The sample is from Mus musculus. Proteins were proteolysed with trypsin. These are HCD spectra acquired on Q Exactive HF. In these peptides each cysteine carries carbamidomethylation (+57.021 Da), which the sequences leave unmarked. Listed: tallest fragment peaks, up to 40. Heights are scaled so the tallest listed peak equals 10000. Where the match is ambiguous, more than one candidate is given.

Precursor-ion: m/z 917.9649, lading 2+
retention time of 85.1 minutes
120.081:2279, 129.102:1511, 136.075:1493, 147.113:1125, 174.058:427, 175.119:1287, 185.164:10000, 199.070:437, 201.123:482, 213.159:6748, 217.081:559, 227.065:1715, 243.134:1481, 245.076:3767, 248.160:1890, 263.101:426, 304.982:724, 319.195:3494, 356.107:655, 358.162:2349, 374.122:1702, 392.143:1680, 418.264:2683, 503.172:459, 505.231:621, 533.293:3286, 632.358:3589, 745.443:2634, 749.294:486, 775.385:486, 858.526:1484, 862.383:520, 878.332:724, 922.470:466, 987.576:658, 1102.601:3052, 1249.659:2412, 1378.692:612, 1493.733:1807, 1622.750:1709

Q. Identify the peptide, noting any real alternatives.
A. VLEDEFDELIVDVATK
Probability: 0.99
Also possible: none

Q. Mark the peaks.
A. y1+ (147.113), y2+ (248.160), y3+ (319.195), y4+ (418.264), y5+ (533.293), y6+ (632.358), y7+ (745.443), y8+ (858.526), y9+ (987.576), y10+ (1102.601), y11+ (1249.659), y12+ (1378.692), y13+ (1493.733), y14+ (1622.750), b2+ (213.159), y1-H2O+ (129.102), a2+ (185.164), internal-ED-CO (217.081), internal-ED-H2O (227.065), internal-LE (243.134), internal-ED (245.076), internal-FD (263.101), internal-LED (358.162), internal-DEF (392.143), internal-FDEL (505.231), immonium F (120.081)

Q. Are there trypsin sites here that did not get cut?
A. Count: 0.

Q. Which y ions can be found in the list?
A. y1, y2, y3, y4, y5, y6, y7, y8, y9, y10, y11, y12, y13 and y14.